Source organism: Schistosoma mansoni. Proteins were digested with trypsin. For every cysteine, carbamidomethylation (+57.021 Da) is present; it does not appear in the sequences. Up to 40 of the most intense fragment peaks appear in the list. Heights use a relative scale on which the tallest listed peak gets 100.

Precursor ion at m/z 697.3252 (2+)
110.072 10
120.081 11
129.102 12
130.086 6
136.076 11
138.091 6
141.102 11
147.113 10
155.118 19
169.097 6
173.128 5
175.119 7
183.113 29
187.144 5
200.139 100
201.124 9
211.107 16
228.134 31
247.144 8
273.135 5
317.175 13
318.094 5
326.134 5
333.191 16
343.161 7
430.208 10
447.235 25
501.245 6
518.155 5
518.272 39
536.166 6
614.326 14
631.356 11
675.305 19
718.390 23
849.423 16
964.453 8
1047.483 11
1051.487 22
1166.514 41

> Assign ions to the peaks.
y1 +K = 147.113, y2 +W = 333.191, y3 +N = 447.235, y4 +A = 518.272, y5 +I = 631.356, y6 +S = 718.390, y7 +M = 849.423, y8 +D = 964.453, y9 +S = 1051.487, y10 +D = 1166.514, b2 +NL = 228.134, b3 +D = 343.161, y1-H2O = 129.102, y1-NH3 = 130.086, y3-NH3 = 430.208, y4-NH3 = 501.245, y5-NH3 = 614.326, b2-NH3 = 211.107, b3-NH3 = 326.134, a2 = 200.139, SI-CO internal = 173.128, SI-H2O internal = 183.113, SI internal = 201.124, DSD internal = 318.094

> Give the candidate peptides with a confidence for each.
NLDSDMSIANWK
Certainty: 0.99